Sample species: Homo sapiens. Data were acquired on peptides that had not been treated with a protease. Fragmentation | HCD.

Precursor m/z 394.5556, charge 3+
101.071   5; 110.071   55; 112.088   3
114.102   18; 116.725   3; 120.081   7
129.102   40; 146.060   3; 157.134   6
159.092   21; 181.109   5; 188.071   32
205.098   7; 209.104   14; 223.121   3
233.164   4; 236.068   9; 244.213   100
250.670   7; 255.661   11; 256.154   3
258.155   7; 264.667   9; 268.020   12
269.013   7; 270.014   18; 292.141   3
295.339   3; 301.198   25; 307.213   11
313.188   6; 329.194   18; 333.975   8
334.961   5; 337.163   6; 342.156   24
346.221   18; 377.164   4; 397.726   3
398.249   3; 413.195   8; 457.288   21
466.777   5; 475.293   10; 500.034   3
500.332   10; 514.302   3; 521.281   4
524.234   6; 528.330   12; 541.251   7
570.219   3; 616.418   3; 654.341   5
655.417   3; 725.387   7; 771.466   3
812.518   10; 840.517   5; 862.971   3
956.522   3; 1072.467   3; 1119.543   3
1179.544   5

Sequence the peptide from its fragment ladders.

The precursor has m/z 394.5556 and charge 3+, which gives a neutral mass of 1180.645 Da.

From a start of water plus a proton (19.018), the y ions read from the C-terminal end:
y1 205.098: +186.080 = W
y2 342.156: +137.058 = H
y3 413.195: +71.039 = A
y4 541.251: +128.056 = Q
y5 654.341: +113.090 = L/I
y6 725.387: +71.046 = A
Step from the last y ion to MH+: 456.27 = a gap, left open

Reading from the N-terminal end, the b series starts at a proton (1.007):
b2 258.155: +257.148 = a gap that may be E + K, or R + T (this step gives no order)
b3 329.194: +71.039 = A
b4 457.288: +128.094 = K
b5 528.330: +71.042 = A
b? 840.517: +312.187 = a gap consistent with R + R
Beyond the last b ion, up to the whole peptide (MH+, less water): 323.12 = a gap that may be H + W (this step gives no order)

Putting the steps together: <gap 257.148>AKALQAHW. This is not a full sequence. Mass does not tell L from I, so L stands for either.

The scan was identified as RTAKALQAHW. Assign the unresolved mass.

257.148: RT, 257.149 by calculation
Its calculated mass is 1180.647 Da, and the precursor gives 1180.645.

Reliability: 99%
Annotated peaks:
m/z 205.098: y1
m/z 342.156: y2
m/z 413.195: y3
m/z 541.251: y4
m/z 654.341: y5
m/z 725.387: y6
m/z 258.155: b2
m/z 329.194: b3
m/z 457.288: b4
m/z 528.330: b5
m/z 264.667: b5++
m/z 840.517: b8
m/z 524.234: y4-NH3
m/z 255.661: b5-H2O++
m/z 256.154: b5-NH3++
m/z 301.198: a3
m/z 500.332: a5
m/z 812.518: a8
m/z 313.188: int(ALQ)
m/z 337.163: int(QAH)
m/z 101.071: Q immonium
m/z 110.071: H immonium
m/z 112.088: R-NH3 immonium
m/z 159.092: W immonium